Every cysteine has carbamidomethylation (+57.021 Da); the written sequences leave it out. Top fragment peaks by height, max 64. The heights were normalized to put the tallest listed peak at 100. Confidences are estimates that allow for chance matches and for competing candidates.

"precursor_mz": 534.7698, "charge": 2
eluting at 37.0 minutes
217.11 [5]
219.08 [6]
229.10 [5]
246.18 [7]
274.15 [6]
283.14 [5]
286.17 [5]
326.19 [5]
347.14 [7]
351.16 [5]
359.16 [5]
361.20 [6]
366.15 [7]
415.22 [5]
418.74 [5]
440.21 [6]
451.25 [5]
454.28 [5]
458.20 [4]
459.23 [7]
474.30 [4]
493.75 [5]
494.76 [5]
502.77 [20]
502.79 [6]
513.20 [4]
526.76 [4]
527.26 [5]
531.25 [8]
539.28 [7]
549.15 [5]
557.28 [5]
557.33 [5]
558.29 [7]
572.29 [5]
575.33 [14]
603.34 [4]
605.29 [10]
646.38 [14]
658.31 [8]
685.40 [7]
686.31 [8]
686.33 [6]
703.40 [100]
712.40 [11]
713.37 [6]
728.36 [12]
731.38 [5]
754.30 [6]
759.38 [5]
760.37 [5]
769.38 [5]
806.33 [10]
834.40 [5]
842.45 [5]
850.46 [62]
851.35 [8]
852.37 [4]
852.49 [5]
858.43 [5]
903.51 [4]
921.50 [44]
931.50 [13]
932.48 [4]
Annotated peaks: y2 +VK = 246.18, y3 +D = 361.20, y4 +L = 474.30, y5 +T = 575.33, y6 +A = 646.38, y7 +G = 703.40, y8 +F = 850.46, y9 +A = 921.50, b2 +M[+15.9949]A = 219.08, b3 +F = 366.15, y5-H2O = 557.33, y7-H2O = 685.40, y9-H2O = 903.51, b9-CH4SO = 858.43, p-CH4SO^2 = 502.77
Top candidate: M[+15.9949]AFGATLDVK
Posterior probability: 0.99
PTMs: oxidation on M1
Molecular formula: C47H77N11O15S
Monoisotopic mass: 1067.5321 Da
Matched intensity: 51%
Bond coverage: 8 of 9
Neutral mass: 1067.525 Da

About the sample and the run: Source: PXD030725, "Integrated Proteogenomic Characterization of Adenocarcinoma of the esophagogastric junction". The sample analysed here came from Homo sapiens. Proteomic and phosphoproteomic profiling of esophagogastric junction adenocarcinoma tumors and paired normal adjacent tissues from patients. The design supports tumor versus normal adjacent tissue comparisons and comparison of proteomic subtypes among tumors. Recorded for this sample: material: esophagogastric junction tissue. Proteolytic enzyme: trypsin. Source instrument: autoflex.